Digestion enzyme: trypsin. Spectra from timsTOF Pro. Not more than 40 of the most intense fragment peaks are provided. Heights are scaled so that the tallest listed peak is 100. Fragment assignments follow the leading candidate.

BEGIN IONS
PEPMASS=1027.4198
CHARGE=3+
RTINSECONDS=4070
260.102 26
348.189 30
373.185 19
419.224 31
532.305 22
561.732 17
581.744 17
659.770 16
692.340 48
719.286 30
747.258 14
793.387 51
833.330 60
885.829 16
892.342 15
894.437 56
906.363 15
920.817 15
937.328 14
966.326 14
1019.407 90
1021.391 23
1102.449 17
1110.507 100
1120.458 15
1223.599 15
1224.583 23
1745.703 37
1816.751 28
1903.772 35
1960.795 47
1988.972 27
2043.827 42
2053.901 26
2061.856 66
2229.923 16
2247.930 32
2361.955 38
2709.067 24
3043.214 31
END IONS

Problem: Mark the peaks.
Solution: 348.189 = y3 | 419.224 = y4 | 532.305 = y5 | 692.340 = y6 | 793.387 = y7 | 894.437 = y8 | 1110.507 = y10 | 1223.599 = y11 | 1745.703 = y15 | 1816.751 = y16 | 1903.772 = y17 | 1960.795 = y18 | 2061.856 = y19 | 2247.930 = y20 | 2361.955 = y21 | 260.102 = b2 | 373.185 = b3 | 719.286 = b6 | 833.330 = b7 | 1019.407 = b8 | 1120.458 = b9 | 2043.827 = y19-18 | 2229.923 = y20-18 | 1102.449 = b9-18

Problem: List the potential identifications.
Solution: VC[Carbamidomethyl]IC[Carbamidomethyl]DANWTGSAC[Carbamidomethyl]DC[Carbamidomethyl]SLDTTTC[Carbamidomethyl]LASNK [confident]

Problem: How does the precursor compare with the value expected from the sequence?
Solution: -2.4 ppm, based on a calculated m/z of 1027.4223.

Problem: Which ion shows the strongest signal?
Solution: The signal at m/z 1110.507 corresponds to y10, namely the last 10 residues (DTTTCLASNK), charge 1+.

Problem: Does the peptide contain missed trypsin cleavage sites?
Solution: Count: 0.